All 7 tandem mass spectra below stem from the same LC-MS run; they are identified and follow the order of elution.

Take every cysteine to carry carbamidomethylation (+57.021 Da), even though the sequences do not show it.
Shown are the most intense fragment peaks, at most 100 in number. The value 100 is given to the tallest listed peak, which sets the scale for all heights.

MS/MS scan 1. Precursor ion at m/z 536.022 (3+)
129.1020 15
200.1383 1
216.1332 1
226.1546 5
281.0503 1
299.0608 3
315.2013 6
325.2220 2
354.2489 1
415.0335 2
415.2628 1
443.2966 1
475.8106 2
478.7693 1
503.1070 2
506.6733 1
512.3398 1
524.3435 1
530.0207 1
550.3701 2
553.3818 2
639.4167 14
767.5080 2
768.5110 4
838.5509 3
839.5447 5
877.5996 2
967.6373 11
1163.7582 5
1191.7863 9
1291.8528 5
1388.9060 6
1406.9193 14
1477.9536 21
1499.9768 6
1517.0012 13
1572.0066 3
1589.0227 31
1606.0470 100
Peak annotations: y3 315.2013 | y4 443.2966 | y6 639.4167 | y7 767.5080 | y8 838.5509 | y11 1191.7863 | y13 1406.9193 | y14 1477.9536 | b2 200.1383 | b4 415.2628 | b7 768.5110 | b8 839.5447 | b9 967.6373 | b11 1163.7582 | b12 1291.8528 | b13 1388.9060 | b14 1517.0012 | b9-NH3(2+) 475.8106 | b14-NH3 1499.9768 | precursor-H2O(3+) 530.0207 | precursor 1606.0470 | SK internal 216.1332 | KP internal 226.1546 | KPV internal 325.2220 | KPK internal 354.2489 | PVKPK internal 550.3701 | PKKAK internal 553.3818
Best match: KASKPKKAKPVKPKA (prob. 99%)
Mods: none | Molecular formula: C74H136N22O17 | Monoisotopic mass: 1605.0454 Da | Explained intensity: 79% | Neutral mass: 1605.044 Da | Order not shown by the fragments: S3-K4, P5-K7, P10-V11

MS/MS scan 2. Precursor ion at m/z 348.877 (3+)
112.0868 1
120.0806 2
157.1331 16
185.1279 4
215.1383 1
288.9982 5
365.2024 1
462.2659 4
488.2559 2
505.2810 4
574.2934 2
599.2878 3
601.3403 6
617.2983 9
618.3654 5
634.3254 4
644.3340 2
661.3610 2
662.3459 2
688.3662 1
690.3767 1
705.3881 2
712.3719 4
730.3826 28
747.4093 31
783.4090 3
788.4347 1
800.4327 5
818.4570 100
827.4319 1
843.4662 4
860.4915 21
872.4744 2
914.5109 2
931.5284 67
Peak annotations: y4 462.2659 | y5 618.3654 | y6 747.4093 | y7 860.4915 | y8 931.5284 | b2 185.1279 | y5-NH3 601.3403 | y6-NH3 730.3826 | y6-H2O(2+) 365.2024 | y7-NH3 843.4662 | y8-NH3 914.5109 | a2 157.1331 | immonium R-NH3 112.0868
Best match: IAIERSSRL (prob. 99%)
Mods: none | Molecular formula: C44H81N15O14 | Monoisotopic mass: 1043.6087 Da | Explained intensity: 55% | Neutral mass: 1043.609 Da | Order not shown by the fragments: S6-L9

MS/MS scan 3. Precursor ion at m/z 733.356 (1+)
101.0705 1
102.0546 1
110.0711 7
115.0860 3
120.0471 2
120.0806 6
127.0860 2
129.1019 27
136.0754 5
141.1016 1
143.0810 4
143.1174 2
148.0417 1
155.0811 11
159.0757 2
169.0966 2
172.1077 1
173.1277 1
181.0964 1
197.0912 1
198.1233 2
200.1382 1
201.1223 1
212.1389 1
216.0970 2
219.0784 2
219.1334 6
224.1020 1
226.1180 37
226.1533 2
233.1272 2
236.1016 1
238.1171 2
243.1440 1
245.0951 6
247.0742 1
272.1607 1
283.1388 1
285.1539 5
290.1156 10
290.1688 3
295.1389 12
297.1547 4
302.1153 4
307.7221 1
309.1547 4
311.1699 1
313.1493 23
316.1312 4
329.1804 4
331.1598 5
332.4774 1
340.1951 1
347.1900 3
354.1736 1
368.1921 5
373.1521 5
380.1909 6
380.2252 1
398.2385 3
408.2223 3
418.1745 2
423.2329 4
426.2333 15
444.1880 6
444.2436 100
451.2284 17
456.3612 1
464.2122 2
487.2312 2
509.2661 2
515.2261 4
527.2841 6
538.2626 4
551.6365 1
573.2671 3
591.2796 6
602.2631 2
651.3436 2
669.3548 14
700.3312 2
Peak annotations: y2 219.1334 | y3 290.1688 | y4 347.1900 | y5 444.2436 | y6 591.2796 | b2 143.0810 | b3 290.1156 | b5 444.1880 | b6 515.2261 | b7 602.2631 | y2-H2O 201.1223 | y3-H2O 272.1607 | y4-H2O 329.1804 | y5-H2O 426.2333 | y6-CH4SO 527.2841 | y6-H2O 573.2671 | b3-CH4SO 226.1180 | b5-CH4SO 380.1909 | b6-CH4SO 451.2284 | b7-CH4SO 538.2626 | a2 115.0860 | a6 487.2312 | precursor-CH4SO 669.3548 | GAS internal 216.0970 | M[Oxidation]PG internal 302.1153 | PGAS internal 313.1493 | AM[Oxidation]P internal 316.1312 | AM[Oxidation]PG internal 373.1521
Best match: AAM[Oxidation]PGASL (prob. 99%)
Mods: oxidation on M3 | Molecular formula: C30H52N8O11S | Monoisotopic mass: 732.3476 Da | Explained intensity: 64% | Neutral mass: 732.349 Da | Order not shown by the fragments: none

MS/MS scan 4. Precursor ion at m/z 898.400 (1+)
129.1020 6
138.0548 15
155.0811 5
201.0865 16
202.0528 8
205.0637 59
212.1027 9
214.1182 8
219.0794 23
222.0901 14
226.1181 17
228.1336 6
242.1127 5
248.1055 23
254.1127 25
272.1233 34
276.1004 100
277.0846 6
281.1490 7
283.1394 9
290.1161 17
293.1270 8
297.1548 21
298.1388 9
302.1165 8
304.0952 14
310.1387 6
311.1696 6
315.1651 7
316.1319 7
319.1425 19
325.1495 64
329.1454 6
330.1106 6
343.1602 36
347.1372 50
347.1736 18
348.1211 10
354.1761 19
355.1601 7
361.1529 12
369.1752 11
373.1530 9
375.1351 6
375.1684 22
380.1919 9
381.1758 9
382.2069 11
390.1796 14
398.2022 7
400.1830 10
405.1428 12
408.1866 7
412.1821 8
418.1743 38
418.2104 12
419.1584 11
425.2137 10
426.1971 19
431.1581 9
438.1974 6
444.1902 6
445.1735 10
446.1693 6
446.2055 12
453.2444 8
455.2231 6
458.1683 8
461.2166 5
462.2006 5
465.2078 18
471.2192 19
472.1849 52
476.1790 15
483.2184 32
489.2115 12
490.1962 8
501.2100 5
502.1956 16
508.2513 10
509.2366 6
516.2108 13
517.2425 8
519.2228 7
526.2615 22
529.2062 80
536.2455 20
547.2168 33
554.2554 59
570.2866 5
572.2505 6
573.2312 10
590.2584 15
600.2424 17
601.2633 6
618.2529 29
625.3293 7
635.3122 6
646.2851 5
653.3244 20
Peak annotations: y2 281.1490 | b2 201.0865 | b3 272.1233 | b4 343.1602 | b5 490.1962 | b6 547.2168 | b7 618.2529 | b4-H2O 325.1495 | b5-CH4SO 426.1971 | b5-H2O 472.1849 | b6-CH4SO 483.2184 | b6-H2O 529.2062 | b7-CH4SO 554.2554 | b7-H2O 600.2424 | b8-CH4SO 653.3244 | a4 315.1651 | a5 462.2006 | a6 519.2228 | a7 590.2584 | AAA internal 214.1182 | GAV internal 228.1336 | AM[Oxidation]G internal 276.1004 | AAM[Oxidation] internal 290.1161 | AAM[Oxidation]G internal 347.1372 | AAAM[Oxidation] internal 361.1529 | M[Oxidation]GAV internal 375.1684
Best match: EAAAM[Oxidation]GAVY (prob. 99%)
Mods: oxidation on M5 | Molecular formula: C38H59N9O14S | Monoisotopic mass: 897.3902 Da | Explained intensity: 47% | Neutral mass: 897.393 Da | Order not shown by the fragments: E1-A2, V8-Y9

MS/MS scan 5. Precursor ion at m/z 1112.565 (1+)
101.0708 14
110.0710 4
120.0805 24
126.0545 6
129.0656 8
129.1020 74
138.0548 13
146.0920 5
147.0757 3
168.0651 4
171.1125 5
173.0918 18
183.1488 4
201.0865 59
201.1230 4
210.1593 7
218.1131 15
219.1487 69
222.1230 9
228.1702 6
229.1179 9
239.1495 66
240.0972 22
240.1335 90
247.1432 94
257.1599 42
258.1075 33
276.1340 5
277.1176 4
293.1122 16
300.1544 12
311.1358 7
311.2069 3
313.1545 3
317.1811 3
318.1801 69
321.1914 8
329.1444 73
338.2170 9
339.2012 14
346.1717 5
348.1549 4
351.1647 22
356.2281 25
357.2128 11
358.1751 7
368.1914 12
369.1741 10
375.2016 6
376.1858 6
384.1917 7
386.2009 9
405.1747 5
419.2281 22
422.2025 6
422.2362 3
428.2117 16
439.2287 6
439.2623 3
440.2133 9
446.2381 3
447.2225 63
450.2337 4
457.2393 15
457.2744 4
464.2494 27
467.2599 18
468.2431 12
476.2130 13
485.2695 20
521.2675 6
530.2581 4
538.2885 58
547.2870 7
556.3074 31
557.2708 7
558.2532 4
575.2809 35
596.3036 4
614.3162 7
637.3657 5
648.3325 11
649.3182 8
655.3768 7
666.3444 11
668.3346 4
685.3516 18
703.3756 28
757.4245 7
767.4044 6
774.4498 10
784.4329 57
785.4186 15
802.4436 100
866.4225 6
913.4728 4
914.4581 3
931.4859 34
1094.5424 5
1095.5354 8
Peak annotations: y4 538.2885 | y5 666.3444 | y7 866.4225 | b2 247.1432 | b3 318.1801 | b4 447.2225 | b5 575.2809 | b6 703.3756 | b7 802.4436 | b8 931.4859 | y2-H2O 293.1122 | y5-H2O 648.3325 | y5-NH3 649.3182 | b5-H2O 557.2708 | b5-NH3 558.2532 | b7-H2O 784.4329 | b7-NH3 785.4186 | b8-H2O 913.4728 | b8-NH3 914.4581 | a2 219.1487 | a4 419.2281 | a5 547.2870 | a7 774.4498 | precursor-H2O 1094.5424 | precursor-NH3 1095.5354 | VAE internal 300.1544 | AEQ-H2O internal 311.1358 | AEQ internal 329.1444 | KVE-H2O internal 339.2012 | QKV internal 356.2281 | KVE internal 357.2128 | EQK-H2O internal 368.1914 | EQK internal 386.2009 | VAEQ internal 428.2117 | AEQK internal 457.2393 | EQKV internal 485.2695 | immonium Q 101.0708 | immonium F 120.0805
Best match: FVAEQKVEY (prob. 99%)
Mods: none | Molecular formula: C52H77N11O16 | Monoisotopic mass: 1111.5550 Da | Explained intensity: 55% | Neutral mass: 1111.558 Da | Order not shown by the fragments: F1-V2

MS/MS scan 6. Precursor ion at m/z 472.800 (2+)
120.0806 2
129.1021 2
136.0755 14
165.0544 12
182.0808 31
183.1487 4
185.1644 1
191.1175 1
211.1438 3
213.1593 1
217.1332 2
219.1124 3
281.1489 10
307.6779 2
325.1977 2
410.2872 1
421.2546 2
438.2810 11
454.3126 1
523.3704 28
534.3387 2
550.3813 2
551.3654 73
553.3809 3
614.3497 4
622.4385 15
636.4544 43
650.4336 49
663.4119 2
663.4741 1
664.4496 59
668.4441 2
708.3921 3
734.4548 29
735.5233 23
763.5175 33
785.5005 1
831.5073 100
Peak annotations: y1 182.0808 | y2 281.1489 | y5 663.4119 | y6 734.4548 | y7 831.5073 | b2 211.1438 | b4 438.2810 | b5 551.3654 | b6 664.4496 | b7 763.5175 | b4-NH3 421.2546 | b5-NH3 534.3387 | a2 183.1487 | a4 410.2872 | a5 523.3704 | a6 636.4544 | a7 735.5233 | IV-CO internal 185.1644 | IV internal 213.1593 | PAR internal 325.1977 | ARII internal 454.3126 | PARIIV internal 650.4336 | immonium Y 136.0755
Best match: LPARIIVY (prob. 99%)
Mods: none | Molecular formula: C46H77N11O10 | Monoisotopic mass: 943.5855 Da | Explained intensity: 91% | Neutral mass: 943.585 Da | Order not shown by the fragments: none

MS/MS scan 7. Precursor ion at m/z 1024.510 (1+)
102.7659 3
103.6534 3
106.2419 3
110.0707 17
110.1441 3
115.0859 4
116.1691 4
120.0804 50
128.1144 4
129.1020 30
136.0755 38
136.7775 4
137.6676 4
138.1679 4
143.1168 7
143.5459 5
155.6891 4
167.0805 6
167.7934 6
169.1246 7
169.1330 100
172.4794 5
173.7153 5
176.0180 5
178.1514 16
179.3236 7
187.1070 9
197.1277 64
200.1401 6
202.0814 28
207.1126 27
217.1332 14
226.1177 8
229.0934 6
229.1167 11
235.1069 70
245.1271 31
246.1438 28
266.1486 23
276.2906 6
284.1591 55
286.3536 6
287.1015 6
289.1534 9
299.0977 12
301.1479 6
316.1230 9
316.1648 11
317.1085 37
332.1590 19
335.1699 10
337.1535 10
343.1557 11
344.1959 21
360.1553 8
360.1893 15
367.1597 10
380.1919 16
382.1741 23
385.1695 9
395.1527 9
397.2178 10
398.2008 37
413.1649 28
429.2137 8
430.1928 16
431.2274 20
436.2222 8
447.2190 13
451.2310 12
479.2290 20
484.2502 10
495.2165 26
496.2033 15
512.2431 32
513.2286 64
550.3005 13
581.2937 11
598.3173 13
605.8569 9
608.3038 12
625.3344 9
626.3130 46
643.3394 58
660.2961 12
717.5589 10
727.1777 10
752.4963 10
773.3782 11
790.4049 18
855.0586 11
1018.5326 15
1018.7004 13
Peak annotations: y2 246.1438 | y3 360.1893 | y4 447.2190 | y6 643.3394 | y7 790.4049 | b2 235.1069 | b3 382.1741 | b4 479.2290 | y4-H2O 429.2137 | y4-NH3 430.1928 | y6-H2O 625.3344 | y6-NH3 626.3130 | y7-NH3 773.3782 | a2 207.1126 | a4 451.2310 | PVS-H2O internal 266.1486 | PVS internal 284.1591 | VSN internal 301.1479 | SNN internal 316.1230 | AFP internal 316.1648 | FPV internal 344.1959 | PVSN internal 398.2008 | FPVS internal 431.2274 | PVSNN internal 512.2431 | immonium F 120.0804 | immonium Y 136.0755
Best match: YAFPVSNNL (prob. 99%)
Mods: none | Molecular formula: C48H69N11O14 | Monoisotopic mass: 1023.5025 Da | Explained intensity: 43% | Neutral mass: 1023.503 Da | Order not shown by the fragments: Y1-A2, N8-L9

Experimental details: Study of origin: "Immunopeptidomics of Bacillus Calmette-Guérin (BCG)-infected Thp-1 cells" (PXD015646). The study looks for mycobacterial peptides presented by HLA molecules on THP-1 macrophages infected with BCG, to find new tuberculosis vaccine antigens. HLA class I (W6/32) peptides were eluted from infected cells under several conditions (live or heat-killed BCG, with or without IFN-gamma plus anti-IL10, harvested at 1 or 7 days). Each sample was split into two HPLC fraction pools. The spectra come from peptides that were not subjected to protease digestion. Acquisition was done on Orbitrap Fusion Lumos.